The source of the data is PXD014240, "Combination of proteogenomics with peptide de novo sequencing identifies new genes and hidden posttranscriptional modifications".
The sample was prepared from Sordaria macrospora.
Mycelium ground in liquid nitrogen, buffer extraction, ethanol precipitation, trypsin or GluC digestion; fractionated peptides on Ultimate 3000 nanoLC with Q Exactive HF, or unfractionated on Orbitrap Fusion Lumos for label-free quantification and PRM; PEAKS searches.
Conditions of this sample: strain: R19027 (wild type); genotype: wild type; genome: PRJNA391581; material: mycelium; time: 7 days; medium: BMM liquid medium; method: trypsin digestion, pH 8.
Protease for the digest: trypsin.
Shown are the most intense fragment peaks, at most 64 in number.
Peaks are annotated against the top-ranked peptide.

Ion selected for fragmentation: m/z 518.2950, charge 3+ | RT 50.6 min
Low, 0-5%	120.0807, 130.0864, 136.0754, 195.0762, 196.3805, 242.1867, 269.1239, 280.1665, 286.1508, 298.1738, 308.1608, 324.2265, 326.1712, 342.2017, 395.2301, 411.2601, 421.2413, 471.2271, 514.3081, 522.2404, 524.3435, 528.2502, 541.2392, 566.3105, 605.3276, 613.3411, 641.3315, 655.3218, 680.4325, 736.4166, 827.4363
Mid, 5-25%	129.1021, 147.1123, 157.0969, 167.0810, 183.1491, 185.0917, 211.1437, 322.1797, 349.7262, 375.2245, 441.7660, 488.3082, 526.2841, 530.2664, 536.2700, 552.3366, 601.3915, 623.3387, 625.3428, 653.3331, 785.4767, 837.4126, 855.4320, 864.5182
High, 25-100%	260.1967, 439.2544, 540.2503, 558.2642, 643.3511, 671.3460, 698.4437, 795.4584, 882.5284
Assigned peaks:
- 147.1123: y1 +K
- 260.1967: y2 +I
- 375.2245: y3 +D
- 488.3082: y4 +L
- 601.3915: y5 +L
- 698.4437: y6 +P
- 349.7262: y6^2+
- 785.4767: y7 +S
- 882.5284: y8 +P
- 441.7660: y8^2+
- 286.1508: b2 +ER
- 471.2271: b4 +QG
- 558.2642: b5 +S
- 671.3460: b6 +L
- 855.4320: b8 +PS
- 129.1021: y1-H2O
- 130.0864: y1-NH3
- 242.1867: y2-H2O
- 680.4325: y6-H2O
- 864.5182: y8-H2O
- 269.1239: b2-NH3
- 540.2503: b5-H2O
- 541.2392: b5-NH3
- 653.3331: b6-H2O
- 837.4126: b8-H2O
- 530.2664: a5
- 643.3511: a6
- 827.4363: a8
- 157.0969: internal PS-CO
- 167.0810: internal PS-H2O
- 183.1491: internal LP-CO
- 185.0917: internal PS
- 211.1437: internal LP
- 280.1665: internal SLP-H2O
- 298.1738: internal SLP
- 324.2265: internal PLL
- 342.2017: internal LLD
- 395.2301: internal LPSP
- 411.2601: internal SPLL
- 439.2544: internal PLLD
- 552.3366: internal PLLDI
- 623.3387: internal PSPLLD
Possible identities:
1) ERQGSLPSPLLDIK, almost certain, 99%
Elemental formula: C68H117N19O22 | Share of listed intensity explained: 88% | Cleavages seen: 11 of 13 | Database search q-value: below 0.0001 | Source protein: Fatty acid synthase subunit alpha (SMACR_00841, A0A8S8ZM27) | Location: 956-969 | Measured neutral mass: 1551.863 Da | Residues whose order the peaks leave open: E1-R2, Q3-G4